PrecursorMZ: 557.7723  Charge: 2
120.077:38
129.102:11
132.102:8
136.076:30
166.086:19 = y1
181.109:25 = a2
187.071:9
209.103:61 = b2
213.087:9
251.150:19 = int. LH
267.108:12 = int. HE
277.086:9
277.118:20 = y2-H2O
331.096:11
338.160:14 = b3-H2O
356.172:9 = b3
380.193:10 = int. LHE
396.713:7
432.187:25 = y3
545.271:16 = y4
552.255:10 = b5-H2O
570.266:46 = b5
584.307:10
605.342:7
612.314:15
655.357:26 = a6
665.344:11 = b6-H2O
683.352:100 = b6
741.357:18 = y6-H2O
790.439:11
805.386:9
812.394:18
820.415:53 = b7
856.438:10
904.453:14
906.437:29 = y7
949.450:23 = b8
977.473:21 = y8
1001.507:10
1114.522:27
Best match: HAFVDLHEF
Estimated probability: 0.99
Elemental formula: C53H71N13O14 | Calculated mass: 1113.5243 Da | Bond coverage: 7 of 8 | Taxon: Homo sapiens | Precursor neutral mass: 1113.530 Da

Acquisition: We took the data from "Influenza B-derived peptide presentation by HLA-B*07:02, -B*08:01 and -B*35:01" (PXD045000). Species: Homo sapiens. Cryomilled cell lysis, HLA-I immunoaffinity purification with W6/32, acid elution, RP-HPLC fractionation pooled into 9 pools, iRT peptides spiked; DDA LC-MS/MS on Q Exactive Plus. The sample: strain: C1R.B*35:01; material: B-lymphoblastoid cells; genotype: transfected with HLA-B*35:01; treatment: uninfected; extract: HLA class I peptides immunopurified with W6/32 antibody; fraction: pool 4. Sample preparation did not include digestion with a protease.